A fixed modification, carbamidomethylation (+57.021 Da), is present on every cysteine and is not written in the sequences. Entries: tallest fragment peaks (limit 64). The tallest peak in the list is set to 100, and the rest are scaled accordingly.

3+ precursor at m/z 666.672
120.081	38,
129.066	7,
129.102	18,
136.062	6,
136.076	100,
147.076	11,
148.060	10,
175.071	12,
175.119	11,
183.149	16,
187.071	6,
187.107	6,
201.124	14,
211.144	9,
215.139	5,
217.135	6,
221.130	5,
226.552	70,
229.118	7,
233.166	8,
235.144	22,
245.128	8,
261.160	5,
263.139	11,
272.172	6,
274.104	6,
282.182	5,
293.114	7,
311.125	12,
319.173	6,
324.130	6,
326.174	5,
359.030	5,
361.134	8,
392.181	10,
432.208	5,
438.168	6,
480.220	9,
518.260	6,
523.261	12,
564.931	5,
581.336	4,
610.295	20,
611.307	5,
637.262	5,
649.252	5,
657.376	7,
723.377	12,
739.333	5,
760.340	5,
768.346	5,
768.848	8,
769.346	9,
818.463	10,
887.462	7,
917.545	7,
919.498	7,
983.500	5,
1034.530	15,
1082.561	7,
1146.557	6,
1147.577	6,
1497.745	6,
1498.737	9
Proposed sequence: VYEVLTFYTM[Oxidation]FSTKPR (highly likely, 90%)
Molecular formula: C94H140N20O26S | Intensity explained: 32% | Cleavages seen: 6 of 15 | Protein: NADH-quinone oxidoreductase, E subunit (Ferpe_1117, H9UCH5) | Protein's organism: Fervidobacterium pennivorans | Neutral mass: 1996.994 Da | Stretches of unproven order: V1-Y2, V4-F7, T9-K14
Assigned peaks: 120.081: imm F, 136.076: imm Y, 175.119: y1, 235.144: a2, 245.128: b2-H2O, 263.139: b2, 272.172: y2, 392.181: b3, 919.498: y8-CH4SO, 983.500: y8, 1082.561: y9-CH4SO, 1146.557: y9

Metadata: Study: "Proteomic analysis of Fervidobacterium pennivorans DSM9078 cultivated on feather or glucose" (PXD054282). The sample comes from Fervidobacterium pennivorans DSM 9078. Conditions of this sample: strain: DSM 9078; genome: CP003260. Peptides were generated by digestion with trypsin. MS used: Orbitrap Exploris 480.